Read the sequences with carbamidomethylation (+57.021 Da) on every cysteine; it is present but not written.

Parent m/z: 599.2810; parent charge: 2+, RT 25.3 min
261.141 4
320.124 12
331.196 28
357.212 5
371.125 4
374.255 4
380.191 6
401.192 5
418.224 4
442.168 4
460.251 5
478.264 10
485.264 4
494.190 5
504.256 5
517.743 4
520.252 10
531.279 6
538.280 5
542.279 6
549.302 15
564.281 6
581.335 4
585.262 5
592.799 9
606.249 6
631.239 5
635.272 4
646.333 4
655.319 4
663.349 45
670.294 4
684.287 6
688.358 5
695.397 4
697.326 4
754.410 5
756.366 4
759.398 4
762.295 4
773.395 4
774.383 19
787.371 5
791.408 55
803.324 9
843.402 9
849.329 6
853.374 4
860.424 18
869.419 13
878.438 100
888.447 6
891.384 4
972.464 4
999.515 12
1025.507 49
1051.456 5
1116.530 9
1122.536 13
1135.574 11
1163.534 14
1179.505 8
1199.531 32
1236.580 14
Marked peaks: 331.196 y3; 478.264 y4; 549.302 y5; 663.349 y6; 791.408 y7; 878.438 y8; 1025.507 y9; 320.124 b3; 1051.456 b10; 460.251 y4-H2O; 773.395 y7-H2O; 774.383 y7-NH3; 860.424 y8-H2O; 504.256 y9-H2O++; 1122.536 y10-H2O; 631.239 b6-H2O
Likeliest peptide: GDFSQNAFSPK (prob. 0.99)
Molecular formula: C53H76N14O18
Precursor mass error: +1.0 ppm
Backbone bonds with an ion: 8 of 10
Source protein: Iron complex outermembrane recepter protein (SAMN05444388_11291, A0A1M5TY00)
Protein's organism: Flavobacterium johnsoniae
Cleavage: one end was not made by the enzyme

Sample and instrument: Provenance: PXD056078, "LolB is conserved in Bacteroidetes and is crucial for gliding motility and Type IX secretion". Source species: Flavobacterium johnsoniae. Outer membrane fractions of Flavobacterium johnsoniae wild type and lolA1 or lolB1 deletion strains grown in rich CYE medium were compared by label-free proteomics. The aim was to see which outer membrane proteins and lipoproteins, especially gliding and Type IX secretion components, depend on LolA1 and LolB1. Proteolytic enzyme: trypsin. Run on timsTOF Pro.